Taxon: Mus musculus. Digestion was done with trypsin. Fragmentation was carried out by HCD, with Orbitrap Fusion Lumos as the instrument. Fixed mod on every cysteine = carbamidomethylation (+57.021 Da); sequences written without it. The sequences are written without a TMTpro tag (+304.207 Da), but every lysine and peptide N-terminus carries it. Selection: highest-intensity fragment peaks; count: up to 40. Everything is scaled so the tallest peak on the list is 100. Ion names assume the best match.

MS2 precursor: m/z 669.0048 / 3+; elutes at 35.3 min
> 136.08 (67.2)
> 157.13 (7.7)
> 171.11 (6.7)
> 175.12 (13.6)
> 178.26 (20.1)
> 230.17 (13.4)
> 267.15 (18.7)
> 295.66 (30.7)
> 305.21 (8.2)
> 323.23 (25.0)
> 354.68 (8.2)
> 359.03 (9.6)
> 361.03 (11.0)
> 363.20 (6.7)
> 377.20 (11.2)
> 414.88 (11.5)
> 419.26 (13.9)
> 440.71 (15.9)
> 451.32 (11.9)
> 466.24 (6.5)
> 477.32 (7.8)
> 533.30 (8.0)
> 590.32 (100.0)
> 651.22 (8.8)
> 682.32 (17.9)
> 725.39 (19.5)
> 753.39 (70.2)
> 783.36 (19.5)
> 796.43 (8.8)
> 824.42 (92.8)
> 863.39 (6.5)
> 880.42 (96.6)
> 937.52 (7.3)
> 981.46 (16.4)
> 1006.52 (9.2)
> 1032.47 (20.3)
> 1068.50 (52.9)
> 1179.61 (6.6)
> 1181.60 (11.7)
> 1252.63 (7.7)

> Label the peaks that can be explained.
136.08 (Y immonium) | 175.12 (y(1)) | 305.21 (intact tag) | 419.26 (b(1)) | 440.71 (y(7)++) | 466.24 (y(3)) | 533.30 (b(2)) | 590.32 (b(3)) | 682.32 (y(5)) | 725.39 (a(4)) | 753.39 (b(4)) | 783.36 (y(6)) | 796.43 (a(5)) | 824.42 (b(5)) | 863.39 (y(7)-NH3) | 880.42 (y(7)) | 981.46 (y(8)) | 1006.52 (b(7)-H2O) | 1068.50 (y(9)) | 1252.63 (y(11))

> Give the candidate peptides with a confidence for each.
  NNGYAISTPTSEQYR 0.99

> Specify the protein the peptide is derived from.
2-oxoisovalerate dehydrogenase subunit alpha, mitochondrial (Bckdha, P50136), residues 263 to 277.